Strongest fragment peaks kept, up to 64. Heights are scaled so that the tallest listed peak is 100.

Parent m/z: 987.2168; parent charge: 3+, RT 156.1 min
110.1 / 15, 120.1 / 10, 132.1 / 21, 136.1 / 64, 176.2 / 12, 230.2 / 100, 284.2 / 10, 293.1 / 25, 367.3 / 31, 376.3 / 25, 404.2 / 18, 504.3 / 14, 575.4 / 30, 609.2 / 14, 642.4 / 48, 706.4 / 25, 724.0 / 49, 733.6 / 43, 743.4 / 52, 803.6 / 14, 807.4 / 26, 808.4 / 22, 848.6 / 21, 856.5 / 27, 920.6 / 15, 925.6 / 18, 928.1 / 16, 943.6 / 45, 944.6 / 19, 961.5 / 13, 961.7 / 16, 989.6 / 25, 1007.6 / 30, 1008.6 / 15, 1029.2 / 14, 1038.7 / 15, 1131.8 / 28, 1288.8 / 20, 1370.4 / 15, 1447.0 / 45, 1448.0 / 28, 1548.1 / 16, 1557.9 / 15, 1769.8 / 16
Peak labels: 136.1 is immonium Y, 724.0 is y9++, 642.4 is b9++, 1447.0 is y9, 943.6 is b15++, 733.6 is y2, 367.3 is y2++, 1007.6 is b7, 1131.8 is y6, 1448.0 is y9 isotope, 807.4 is b5, 706.4 is b4, 989.6 is b7-H2O, 376.3 is y1, 848.6 is y3, 404.2 is b5++, 1548.1 is y10, 961.7 is y4, 920.6 is b6 or y12++, 1008.6 is b7 isotope, 504.3 is b7++
Proposed sequence: (+229.16)-M(+15.99)TLDTLSIYETPSMGLLDK(+229.16)K(+229.16) (prob. 99%)
Mods: a TMT 6/10/11-plex tag on the N-terminus, oxidation on M1, a TMT 6/10/11-plex tag on K19 and a TMT 6/10/11-plex tag on K20
Protein match: Eukaryotic translation initiation factor 3 subunit B (Eif3b, Q8JZQ9)
Residues: 430-449
Species: Mus musculus
Neutral mass: 2958.629 Da
Residues whose order the peaks leave open: M1-D4, L6-S7, I8-Y9, P12-M14

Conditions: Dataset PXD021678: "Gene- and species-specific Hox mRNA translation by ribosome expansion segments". Derived from Mus musculus. Experimental condition: strain: FVB; material: embryo lysate; time: embryonic day 11.5; extract: 4xS1m aptamer RNA pulldown, RNase A eluate. Protein cleavage by trypsin. Instrument: LTQ Orbitrap Elite, HCD. Fragment masses are of low resolution, good to about 0.5 m/z.